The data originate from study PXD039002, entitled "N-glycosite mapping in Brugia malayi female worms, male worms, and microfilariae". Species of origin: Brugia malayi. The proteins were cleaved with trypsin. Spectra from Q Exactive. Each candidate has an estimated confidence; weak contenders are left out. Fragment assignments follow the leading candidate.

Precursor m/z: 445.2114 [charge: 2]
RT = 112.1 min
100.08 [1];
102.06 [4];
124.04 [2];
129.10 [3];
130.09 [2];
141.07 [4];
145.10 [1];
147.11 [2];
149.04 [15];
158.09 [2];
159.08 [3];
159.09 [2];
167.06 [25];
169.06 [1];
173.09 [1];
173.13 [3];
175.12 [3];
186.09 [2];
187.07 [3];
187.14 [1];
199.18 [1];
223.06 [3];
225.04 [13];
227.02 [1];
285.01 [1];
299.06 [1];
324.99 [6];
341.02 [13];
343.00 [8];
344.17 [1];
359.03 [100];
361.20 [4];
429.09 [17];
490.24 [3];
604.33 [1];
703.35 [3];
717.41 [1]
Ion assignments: y1 at 175.12 | y2 at 361.20 | y3 at 490.24 | y5 at 703.35 | b2 at 187.07 | y1-NH3 at 158.09 | y2-NH3 at 344.17 | b2-H2O at 169.06 | a2 at 159.08 | E immonium at 102.06 | W immonium at 159.09
Proposed peptides:
#1 GENVEWR, probability 90%
Mods: none | Chemical formula: C38H56N12O13 | Monoisotopic mass: 888.4090 Da | Mass error: -0.8 ppm | Matched intensity: 11% | Backbone bonds with an ion: 4 of 6 | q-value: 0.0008 | From protein: Bm5878 (Bm5878, A0A0H5S4B8) | Species: Brugia malayi | Residues whose order the peaks leave open: G1-E2, N3-V4